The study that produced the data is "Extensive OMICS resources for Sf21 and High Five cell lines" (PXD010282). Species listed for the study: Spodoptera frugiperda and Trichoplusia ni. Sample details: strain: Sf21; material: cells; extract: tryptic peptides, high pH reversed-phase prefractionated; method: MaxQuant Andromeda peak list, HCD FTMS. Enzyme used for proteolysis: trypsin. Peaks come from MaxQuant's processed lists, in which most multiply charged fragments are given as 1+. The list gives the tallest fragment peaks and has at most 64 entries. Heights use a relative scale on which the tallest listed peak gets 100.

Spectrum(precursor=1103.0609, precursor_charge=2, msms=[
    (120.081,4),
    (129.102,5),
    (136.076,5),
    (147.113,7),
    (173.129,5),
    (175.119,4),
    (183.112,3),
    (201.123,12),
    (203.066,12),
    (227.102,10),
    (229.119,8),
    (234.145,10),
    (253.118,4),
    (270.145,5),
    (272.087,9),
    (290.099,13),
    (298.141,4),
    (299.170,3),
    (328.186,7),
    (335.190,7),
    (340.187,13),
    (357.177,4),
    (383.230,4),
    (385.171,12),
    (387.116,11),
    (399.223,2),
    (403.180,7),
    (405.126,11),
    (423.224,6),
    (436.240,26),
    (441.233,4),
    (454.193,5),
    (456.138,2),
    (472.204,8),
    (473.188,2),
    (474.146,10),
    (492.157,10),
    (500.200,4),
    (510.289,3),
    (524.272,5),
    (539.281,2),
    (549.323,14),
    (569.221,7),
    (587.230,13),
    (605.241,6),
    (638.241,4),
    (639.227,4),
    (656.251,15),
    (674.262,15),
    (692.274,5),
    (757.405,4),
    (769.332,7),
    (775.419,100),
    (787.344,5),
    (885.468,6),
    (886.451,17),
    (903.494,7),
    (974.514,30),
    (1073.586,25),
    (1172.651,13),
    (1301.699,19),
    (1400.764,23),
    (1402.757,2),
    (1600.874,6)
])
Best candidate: SDSDSLSIVEVVAQPEITTSK [99%]
Theoretical neutral mass: 2204.1060 Da
Mass error: +0.6 ppm
Observed mass: 2204.107 Da
Order taken from the database: S1-D2, A13-Q14, P15-E16
Annotation:
ion	m/z
y1-H2O+	129.102
y1+	147.113
int. SL-CO	173.129
int. SL-H2O	183.112
int. SL	201.123
b2+	203.066
int. PE	227.102
int. VE	229.119
y2+	234.145
b3-H2O+	272.087
b3+	290.099
int. VAQ	299.170
int. VEV	328.186
y3+	335.190
int. PEI	340.187
b4-H2O+	387.116
int. EVVA	399.223
int. SDSL	403.180
b4+	405.126
y4+	436.240
int. PEIT	441.233
b5-H2O+	474.146
b5+	492.157
y5+	549.323
b6-H2O+	587.230
b6+	605.241
b7-H2O+	674.262
b7+	692.274
y7-H2O+	757.405
y7+	775.419
b8-H2O+	787.344
y8-H2O+	885.468
y8-NH3+	886.451
y9+	974.514
y10+	1073.586
y11+	1172.651
y12+	1301.699
y13+	1400.764
y15+	1600.874